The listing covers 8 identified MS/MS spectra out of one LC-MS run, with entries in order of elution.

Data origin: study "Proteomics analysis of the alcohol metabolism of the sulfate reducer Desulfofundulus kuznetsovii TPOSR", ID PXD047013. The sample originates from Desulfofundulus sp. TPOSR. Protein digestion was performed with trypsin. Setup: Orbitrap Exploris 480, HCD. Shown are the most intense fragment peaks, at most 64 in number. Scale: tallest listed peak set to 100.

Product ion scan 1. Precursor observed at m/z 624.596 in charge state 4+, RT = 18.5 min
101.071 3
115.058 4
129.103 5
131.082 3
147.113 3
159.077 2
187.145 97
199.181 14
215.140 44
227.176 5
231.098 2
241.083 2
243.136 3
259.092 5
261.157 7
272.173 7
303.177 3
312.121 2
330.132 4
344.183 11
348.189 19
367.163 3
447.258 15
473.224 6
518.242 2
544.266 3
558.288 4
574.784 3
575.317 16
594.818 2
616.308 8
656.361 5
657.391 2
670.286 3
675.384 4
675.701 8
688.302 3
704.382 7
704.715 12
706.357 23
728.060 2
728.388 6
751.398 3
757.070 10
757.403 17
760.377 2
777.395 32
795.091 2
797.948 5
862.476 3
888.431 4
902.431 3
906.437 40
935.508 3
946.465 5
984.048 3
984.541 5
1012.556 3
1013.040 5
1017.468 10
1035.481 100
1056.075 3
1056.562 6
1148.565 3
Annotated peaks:
m/z 272.173: y2
m/z 935.508: y7
m/z 797.948: y13(2+)
m/z 1012.556: y17(2+)
m/z 1056.075: y18(2+)
m/z 704.382: y18(3+)
m/z 728.060: y19(3+)
m/z 757.070: y20(3+)
m/z 227.176: b2
m/z 862.476: b16(2+)
m/z 575.317: b16(3+)
m/z 984.048: b18(2+)
m/z 656.361: b18(3+)
m/z 199.181: a2
m/z 101.071: immonium Q
m/z 704.715: y18(3+)+i
m/z 757.403: y20(3+)+i
m/z 984.541: b18(2+)+i
Match: ILSASGPFQGHLVRPYDKKEPR [highly likely, 90%]
Theoretical neutral mass: 2494.3445 Da
Measured neutral mass: 2494.355 Da
Apparently also in the isolation window: TLEEAMQVSNK, 2+, precursor 625.31. Ions: y1 147.113, b2 215.140, y2 261.157, b3 344.183, y3 348.189, y4 447.258, b4 473.224, b5 544.266, y6 706.357, y7 777.395, b8 902.431, y8 906.437, y9 1035.481, y10 1148.565

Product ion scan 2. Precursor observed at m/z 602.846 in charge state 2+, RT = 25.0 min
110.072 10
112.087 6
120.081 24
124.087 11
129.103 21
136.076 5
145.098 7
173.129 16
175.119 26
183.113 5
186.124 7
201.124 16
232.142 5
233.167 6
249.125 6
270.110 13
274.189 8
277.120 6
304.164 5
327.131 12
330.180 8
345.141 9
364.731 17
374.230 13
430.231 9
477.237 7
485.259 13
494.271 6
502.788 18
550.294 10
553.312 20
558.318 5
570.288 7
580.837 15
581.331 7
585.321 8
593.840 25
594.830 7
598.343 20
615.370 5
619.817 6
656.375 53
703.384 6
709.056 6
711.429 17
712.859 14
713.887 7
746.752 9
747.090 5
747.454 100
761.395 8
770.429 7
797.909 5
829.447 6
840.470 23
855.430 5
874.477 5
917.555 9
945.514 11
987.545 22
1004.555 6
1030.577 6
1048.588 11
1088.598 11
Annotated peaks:
m/z 175.119: y1
m/z 232.142: y2
m/z 615.370: y5
m/z 364.731: y6(2+)
m/z 502.788: y8(2+)
m/z 553.312: y9(2+)
m/z 201.124: b2
m/z 477.237: b4
m/z 1030.577: b9
m/z 485.259: y4-17
m/z 598.343: y5-17
m/z 711.429: y6-17
m/z 840.470: y7-17
m/z 987.545: y8-17
m/z 494.271: y8-17(2+)
m/z 1088.598: y9-17
m/z 183.113: b2-18
m/z 330.180: b3-18
m/z 173.129: a2
m/z 593.840: precursor-18(2+)
m/z 112.087: immonium R-17
m/z 120.081: immonium F
Match: VTFELLNRGR [almost certain, 99%]
Theoretical neutral mass: 1203.6724 Da
Measured neutral mass: 1203.677 Da

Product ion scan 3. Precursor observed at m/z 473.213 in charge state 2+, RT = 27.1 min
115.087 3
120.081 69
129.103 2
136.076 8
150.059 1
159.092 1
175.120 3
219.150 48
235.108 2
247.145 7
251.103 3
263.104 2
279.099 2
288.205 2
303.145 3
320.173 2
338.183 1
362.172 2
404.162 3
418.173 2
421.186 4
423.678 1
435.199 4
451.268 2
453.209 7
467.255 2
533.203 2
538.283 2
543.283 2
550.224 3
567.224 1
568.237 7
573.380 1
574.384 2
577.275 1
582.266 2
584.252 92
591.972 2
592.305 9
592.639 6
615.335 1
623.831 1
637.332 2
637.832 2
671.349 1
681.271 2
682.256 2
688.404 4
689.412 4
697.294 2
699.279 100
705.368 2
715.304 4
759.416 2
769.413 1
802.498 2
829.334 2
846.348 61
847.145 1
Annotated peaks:
m/z 150.059: y1
m/z 421.186: y3
m/z 584.252: y4
m/z 699.279: y5
m/z 846.348: y6
m/z 423.678: y6(2+)
m/z 247.145: b2
m/z 362.172: b3
m/z 404.162: y3-17
m/z 567.224: y4-17
m/z 681.271: y5-18
m/z 682.256: y5-17
m/z 219.150: a2
m/z 235.108: internal FD-28
m/z 251.103: internal DY-28
m/z 263.104: internal FD
m/z 279.099: internal DY
m/z 320.173: internal YR
m/z 435.199: internal DYR
m/z 550.224: internal DYRD
m/z 582.266: internal FDYR
m/z 120.081: immonium F
m/z 136.076: immonium Y
Match: VFDYRDM [almost certain, 99%]
Theoretical neutral mass: 944.4062 Da
Measured neutral mass: 944.411 Da

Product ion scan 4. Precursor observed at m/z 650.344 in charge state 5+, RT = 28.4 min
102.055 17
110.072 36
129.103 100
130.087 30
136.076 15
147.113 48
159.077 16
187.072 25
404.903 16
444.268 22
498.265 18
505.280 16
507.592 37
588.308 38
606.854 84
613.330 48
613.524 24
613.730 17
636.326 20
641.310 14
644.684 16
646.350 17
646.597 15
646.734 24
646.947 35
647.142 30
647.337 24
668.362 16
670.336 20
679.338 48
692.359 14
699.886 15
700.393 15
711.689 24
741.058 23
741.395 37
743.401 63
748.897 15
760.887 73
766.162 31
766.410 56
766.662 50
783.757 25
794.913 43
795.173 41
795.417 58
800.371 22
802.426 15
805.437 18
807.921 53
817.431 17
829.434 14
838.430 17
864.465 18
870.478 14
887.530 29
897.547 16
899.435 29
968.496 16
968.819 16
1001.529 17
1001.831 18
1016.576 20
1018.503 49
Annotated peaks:
m/z 147.113: y1
m/z 887.530: y8
m/z 444.268: y8(2+)
m/z 1016.576: y9
m/z 606.854: y11(2+)
m/z 404.903: y11(3+)
m/z 699.886: y13(2+)
m/z 743.401: y14(2+)
m/z 807.921: y15(2+)
m/z 864.465: y16(2+)
m/z 741.058: y20(3+)
m/z 783.757: y21(3+)
m/z 187.072: b2
m/z 800.371: b7
m/z 899.435: b8
m/z 692.359: b12(2+)
m/z 760.887: b13(2+)
m/z 507.592: b13(3+)
m/z 817.431: b14(2+)
m/z 588.308: b15(3+)
m/z 636.326: b17(3+)
m/z 1018.503: b18(2+)
m/z 679.338: b18(3+)
m/z 711.689: b19(3+)
m/z 968.496: b26(3+)
m/z 129.103: y1-18
m/z 130.087: y1-17
m/z 159.077: a2
m/z 646.734: precursor-18(5+)
m/z 646.947: precursor-17(5+)
m/z 102.055: immonium E
m/z 110.072: immonium H
m/z 700.393: y13(2+)+i
m/z 741.395: y20(3+)+i
Match: ADAERAWVKLNEHLESGEPVEGTVREVVK [almost certain, 99%]
Theoretical neutral mass: 3246.6633 Da
Measured neutral mass: 3246.684 Da

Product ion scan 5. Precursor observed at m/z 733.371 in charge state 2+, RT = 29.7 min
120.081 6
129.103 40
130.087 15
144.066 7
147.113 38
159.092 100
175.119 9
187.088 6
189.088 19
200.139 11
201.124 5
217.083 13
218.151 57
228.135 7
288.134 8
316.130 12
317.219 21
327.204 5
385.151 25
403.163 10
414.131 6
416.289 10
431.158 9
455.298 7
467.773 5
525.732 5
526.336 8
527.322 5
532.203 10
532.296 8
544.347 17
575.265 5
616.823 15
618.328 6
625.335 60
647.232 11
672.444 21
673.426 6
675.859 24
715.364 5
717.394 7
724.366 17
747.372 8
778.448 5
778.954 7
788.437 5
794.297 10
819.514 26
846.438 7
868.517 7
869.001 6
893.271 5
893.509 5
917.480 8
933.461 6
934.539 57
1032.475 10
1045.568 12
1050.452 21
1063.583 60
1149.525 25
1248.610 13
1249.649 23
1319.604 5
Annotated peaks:
m/z 147.113: y1
m/z 218.151: y2
m/z 317.219: y3
m/z 416.289: y4
m/z 544.347: y5
m/z 672.444: y6
m/z 819.514: y7
m/z 934.539: y8
m/z 467.773: y8(2+)
m/z 1063.583: y9
m/z 532.296: y9(2+)
m/z 625.335: y10(2+)
m/z 675.859: y11(2+)
m/z 217.083: b2
m/z 403.163: b3
m/z 532.203: b4
m/z 647.232: b5
m/z 794.297: b6
m/z 1050.452: b8
m/z 525.732: b8(2+)
m/z 1149.525: b9
m/z 575.265: b9(2+)
m/z 129.103: y1-18
m/z 130.087: y1-17
m/z 200.139: y2-18
m/z 201.124: y2-17
m/z 527.322: y5-17
m/z 1045.568: y9-18
m/z 616.823: y10-17(2+)
m/z 385.151: b3-18
m/z 189.088: a2
m/z 724.366: precursor-18(2+)
m/z 228.135: internal QV
m/z 288.134: internal TW
m/z 316.130: internal WE
m/z 327.204: internal QVV
m/z 431.158: internal WED
m/z 455.298: internal KQVV
m/z 120.081: immonium F
m/z 159.092: immonium W
Match: DTWEDFKQVVAK [almost certain, 99%]
Theoretical neutral mass: 1464.7249 Da
Measured neutral mass: 1464.727 Da

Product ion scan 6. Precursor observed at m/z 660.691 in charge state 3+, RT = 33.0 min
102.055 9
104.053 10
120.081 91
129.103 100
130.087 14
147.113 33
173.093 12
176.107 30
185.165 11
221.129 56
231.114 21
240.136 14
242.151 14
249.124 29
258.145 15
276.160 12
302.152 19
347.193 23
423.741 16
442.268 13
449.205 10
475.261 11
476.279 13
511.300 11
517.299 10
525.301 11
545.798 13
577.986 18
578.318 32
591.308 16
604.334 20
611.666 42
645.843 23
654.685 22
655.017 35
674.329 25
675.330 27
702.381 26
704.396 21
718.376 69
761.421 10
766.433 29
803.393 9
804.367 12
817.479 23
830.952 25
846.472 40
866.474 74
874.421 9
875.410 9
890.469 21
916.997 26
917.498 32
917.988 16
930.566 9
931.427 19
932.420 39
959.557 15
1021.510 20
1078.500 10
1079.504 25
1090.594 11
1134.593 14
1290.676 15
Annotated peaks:
m/z 147.113: y1
m/z 276.160: y2
m/z 347.193: y3
m/z 517.299: y5
m/z 604.334: y6
m/z 718.376: y7
m/z 846.472: y8
m/z 423.741: y8(2+)
m/z 959.557: y9
m/z 1090.594: y10
m/z 545.798: y10(2+)
m/z 1290.676: y12
m/z 645.843: y12(2+)
m/z 702.381: y13(2+)
m/z 766.433: y14(2+)
m/z 830.952: y15(2+)
m/z 866.474: y16(2+)
m/z 577.986: y16(3+)
m/z 916.997: y17(2+)
m/z 611.666: y17(3+)
m/z 249.124: b2
m/z 449.205: b4
m/z 761.421: b7
m/z 890.469: b8
m/z 1021.510: b9
m/z 1134.593: b10
m/z 129.103: y1-18
m/z 130.087: y1-17
m/z 258.145: y2-18
m/z 442.268: y4-18
m/z 231.114: b2-18
m/z 302.152: b3-18
m/z 221.129: a2
m/z 654.685: precursor-18(3+)
m/z 655.017: precursor-17(3+)
m/z 173.093: internal TA
m/z 242.151: internal GIA
m/z 102.055: immonium E
m/z 104.053: immonium M
m/z 120.081: immonium F
m/z 578.318: y16(3+)+i
m/z 917.498: y17(2+)+i
Match: FTAEKIAEMLKNSGIAEK [almost certain, 99%]
Theoretical neutral mass: 1979.0398 Da
Measured neutral mass: 1979.051 Da
Apparently also in the isolation window: LVEHKQDVVILLDSITR, 3+, precursor 660.05. Ions: y5 591.308, y6 704.396, y7 817.479, y8 930.566

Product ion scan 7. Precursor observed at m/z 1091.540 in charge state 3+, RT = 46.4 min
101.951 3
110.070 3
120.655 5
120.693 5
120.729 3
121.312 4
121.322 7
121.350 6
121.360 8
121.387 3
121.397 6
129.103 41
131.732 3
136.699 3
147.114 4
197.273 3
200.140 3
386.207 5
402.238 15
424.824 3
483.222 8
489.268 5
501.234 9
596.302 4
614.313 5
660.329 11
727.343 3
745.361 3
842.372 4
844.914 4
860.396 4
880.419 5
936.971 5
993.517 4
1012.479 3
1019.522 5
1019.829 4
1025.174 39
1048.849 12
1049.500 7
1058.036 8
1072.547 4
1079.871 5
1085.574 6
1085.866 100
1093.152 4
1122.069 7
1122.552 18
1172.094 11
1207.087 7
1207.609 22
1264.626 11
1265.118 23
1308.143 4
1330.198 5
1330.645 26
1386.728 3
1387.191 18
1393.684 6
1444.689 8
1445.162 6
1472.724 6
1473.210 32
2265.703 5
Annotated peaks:
m/z 147.114: y1
m/z 402.238: y4
m/z 489.268: y5
m/z 660.329: y7
m/z 1122.069: y21(2+)
m/z 1207.087: y23(2+)
m/z 1264.626: y24(2+)
m/z 1472.724: y28(2+)
m/z 386.207: b4
m/z 501.234: b5
m/z 614.313: b6
m/z 745.361: b7
m/z 860.396: b8
m/z 129.103: y1-18
m/z 200.140: y2-18
m/z 483.222: b5-18
m/z 596.302: b6-18
m/z 727.343: b7-18
m/z 842.372: b8-18
m/z 1012.479: b10-18
m/z 1085.866: precursor-17(3+)
m/z 1265.118: y24(2+)+i
Match: EAKGDLMDAVEEILAETNRENANVGNSPSAK [highly likely, 90%]
Theoretical neutral mass: 3271.5627 Da
Measured neutral mass: 3271.598 Da

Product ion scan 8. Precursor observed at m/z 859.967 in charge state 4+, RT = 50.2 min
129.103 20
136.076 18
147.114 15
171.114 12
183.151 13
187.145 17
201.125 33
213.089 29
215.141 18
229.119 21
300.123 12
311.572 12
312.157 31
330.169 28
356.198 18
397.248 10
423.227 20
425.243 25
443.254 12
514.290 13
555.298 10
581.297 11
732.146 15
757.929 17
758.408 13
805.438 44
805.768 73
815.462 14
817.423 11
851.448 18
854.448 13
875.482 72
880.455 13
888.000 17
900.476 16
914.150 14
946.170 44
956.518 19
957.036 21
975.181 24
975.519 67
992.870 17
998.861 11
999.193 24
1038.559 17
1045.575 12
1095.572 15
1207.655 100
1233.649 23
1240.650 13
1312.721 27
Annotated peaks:
m/z 147.114: y1
m/z 757.929: y14(2+)
m/z 888.000: y16(2+)
m/z 956.518: y17(2+)
m/z 1207.655: y21(2+)
m/z 805.438: y21(3+)
m/z 1312.721: y23(2+)
m/z 875.482: y23(3+)
m/z 946.170: y25(3+)
m/z 975.181: y26(3+)
m/z 998.861: y27(3+)
m/z 229.119: b2
m/z 330.169: b3
m/z 443.254: b4
m/z 514.290: b5
m/z 129.103: y1-18
m/z 312.157: b3-18
m/z 425.243: b4-18
m/z 201.125: a2
m/z 171.114: internal IG
m/z 187.145: internal TL-28
m/z 213.089: internal PD
m/z 215.141: internal TL
m/z 300.123: internal SPD
m/z 423.227: internal PDPL
m/z 136.076: immonium Y
m/z 805.768: y21(3+)+i
m/z 975.519: y26(3+)+i
m/z 999.193: y27(3+)+i
Match: EVTLASPDPLPELYHFLPGADRFLIGEQALK [highly likely, 90%]
Theoretical neutral mass: 3435.8078 Da
Measured neutral mass: 3435.839 Da